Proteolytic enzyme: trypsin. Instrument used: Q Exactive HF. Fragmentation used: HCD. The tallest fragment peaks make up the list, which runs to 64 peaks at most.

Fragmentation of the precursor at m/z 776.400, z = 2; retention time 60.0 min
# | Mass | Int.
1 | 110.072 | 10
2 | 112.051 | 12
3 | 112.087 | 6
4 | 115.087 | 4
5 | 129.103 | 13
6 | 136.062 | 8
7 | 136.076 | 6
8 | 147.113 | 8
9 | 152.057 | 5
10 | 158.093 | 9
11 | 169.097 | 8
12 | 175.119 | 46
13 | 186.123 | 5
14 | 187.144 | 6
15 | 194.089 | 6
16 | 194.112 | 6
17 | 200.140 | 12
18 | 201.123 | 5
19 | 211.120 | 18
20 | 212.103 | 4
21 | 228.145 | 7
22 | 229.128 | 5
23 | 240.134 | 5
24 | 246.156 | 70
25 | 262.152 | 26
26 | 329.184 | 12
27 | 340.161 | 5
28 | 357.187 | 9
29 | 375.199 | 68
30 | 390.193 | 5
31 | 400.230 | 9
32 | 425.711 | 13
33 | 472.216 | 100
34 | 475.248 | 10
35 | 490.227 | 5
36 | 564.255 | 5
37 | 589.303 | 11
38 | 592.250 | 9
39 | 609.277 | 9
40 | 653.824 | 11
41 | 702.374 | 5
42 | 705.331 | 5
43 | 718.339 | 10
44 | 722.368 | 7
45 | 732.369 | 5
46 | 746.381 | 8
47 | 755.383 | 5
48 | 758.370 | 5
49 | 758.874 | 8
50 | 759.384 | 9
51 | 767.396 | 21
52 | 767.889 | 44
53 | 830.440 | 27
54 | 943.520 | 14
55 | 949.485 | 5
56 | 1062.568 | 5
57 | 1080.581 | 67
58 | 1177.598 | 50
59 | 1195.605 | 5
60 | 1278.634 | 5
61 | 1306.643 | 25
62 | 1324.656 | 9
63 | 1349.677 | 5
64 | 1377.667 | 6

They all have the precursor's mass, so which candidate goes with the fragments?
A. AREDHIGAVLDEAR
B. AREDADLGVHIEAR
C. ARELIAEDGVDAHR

Select A (AREDHIGAVLDEAR).

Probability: 99%
Peak labels: y1 +R at 175.119 | y2 +A at 246.156 | y3 +E at 375.199 | y4 +D at 490.227 | y6 +VL at 702.374 | y8 +GA at 830.440 | y9 +I at 943.520 | y10 +H at 1080.581 | y11 +D at 1195.605 | y12 +E at 1324.656 | b2 +AR at 228.145 | b3 +E at 357.187 | b4 +D at 472.216 | b5 +H at 609.277 | b6 +I at 722.368 | b7^2 +G at 390.193 | b8^2 +A at 425.711 | b9 +V at 949.485 | b9^2 at 475.248 | b10 +L at 1062.568 | b11 +D at 1177.598 | b11^2 at 589.303 | b12 +E at 1306.643 | b12^2 at 653.824 | b13 +A at 1377.667 | y1-NH3 at 158.093 | y2-NH3 at 229.128 | y13-NH3^2 at 732.369 | b2-NH3 at 211.120 | b3-NH3 at 340.161 | b5-NH3 at 592.250 | b6-NH3 at 705.331 | a13 at 1349.677 | precursor-H2O^2 at 767.396 | precursor-NH3^2 at 767.889 | Imm-H at 110.072 | Imm-R-NH3 at 112.087